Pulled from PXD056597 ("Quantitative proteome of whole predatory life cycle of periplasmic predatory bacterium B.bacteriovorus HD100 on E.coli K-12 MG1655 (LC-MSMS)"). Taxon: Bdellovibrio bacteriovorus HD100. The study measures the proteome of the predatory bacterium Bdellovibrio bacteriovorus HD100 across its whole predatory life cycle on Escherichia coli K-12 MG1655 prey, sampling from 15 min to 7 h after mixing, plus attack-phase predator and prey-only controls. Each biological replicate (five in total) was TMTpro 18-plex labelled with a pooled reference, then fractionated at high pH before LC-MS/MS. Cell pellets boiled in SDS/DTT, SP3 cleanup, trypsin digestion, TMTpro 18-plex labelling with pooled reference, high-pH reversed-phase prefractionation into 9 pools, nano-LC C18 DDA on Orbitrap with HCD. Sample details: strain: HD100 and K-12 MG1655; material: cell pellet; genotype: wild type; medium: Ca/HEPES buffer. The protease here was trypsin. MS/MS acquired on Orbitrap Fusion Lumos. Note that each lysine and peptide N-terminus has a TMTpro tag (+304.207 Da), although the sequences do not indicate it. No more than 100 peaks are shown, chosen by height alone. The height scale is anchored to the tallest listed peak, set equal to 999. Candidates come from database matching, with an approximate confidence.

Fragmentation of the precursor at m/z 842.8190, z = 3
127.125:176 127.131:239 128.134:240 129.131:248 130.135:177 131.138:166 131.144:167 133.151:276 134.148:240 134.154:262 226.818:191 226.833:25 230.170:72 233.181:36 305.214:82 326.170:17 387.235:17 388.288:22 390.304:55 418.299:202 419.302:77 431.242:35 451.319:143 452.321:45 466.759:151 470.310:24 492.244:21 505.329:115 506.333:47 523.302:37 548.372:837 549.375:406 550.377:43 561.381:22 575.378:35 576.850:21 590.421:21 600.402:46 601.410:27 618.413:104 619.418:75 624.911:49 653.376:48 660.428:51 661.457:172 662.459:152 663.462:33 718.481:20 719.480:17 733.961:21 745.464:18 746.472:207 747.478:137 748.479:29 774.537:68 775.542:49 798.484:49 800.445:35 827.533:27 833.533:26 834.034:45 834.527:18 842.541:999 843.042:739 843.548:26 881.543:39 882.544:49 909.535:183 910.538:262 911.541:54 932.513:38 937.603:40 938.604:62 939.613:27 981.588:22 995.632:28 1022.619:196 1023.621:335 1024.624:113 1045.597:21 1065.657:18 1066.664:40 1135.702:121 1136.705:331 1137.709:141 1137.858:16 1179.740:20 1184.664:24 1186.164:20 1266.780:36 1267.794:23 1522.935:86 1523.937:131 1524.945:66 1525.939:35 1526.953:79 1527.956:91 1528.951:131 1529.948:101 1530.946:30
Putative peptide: TKTPLVAFEMFSDK, probability 90%
Modifications: only the fixed ones | Formula: C98[13C]21H191N19[15N]6O31S | Calculated monoisotopic mass: 2525.4385 Da | Share of listed intensity explained: 25% | Backbone bonds with an ion: 9 of 13 | Neutral mass: 2525.435 Da | Order not fixed by the main ion series: T1-T3, P4-L5, S12-D13
Assigned peaks: 127.125 [tag reporter], 127.131 [tag reporter], 128.134 [tag reporter], 129.131 [tag reporter], 130.135 [tag reporter], 131.138 [tag reporter], 131.144 [tag reporter], 133.151 [tag reporter], 134.148 [tag reporter], 134.154 [tag reporter], 305.214 [intact tag], 451.319 [y1], 452.321 [y1 isotope], 470.310 [b3++], 575.378 [b5++], 624.911 [b6++], 653.376 [y3], 660.428 [b7++], 733.961 [b8++], 798.484 [b9++], 800.445 [y4]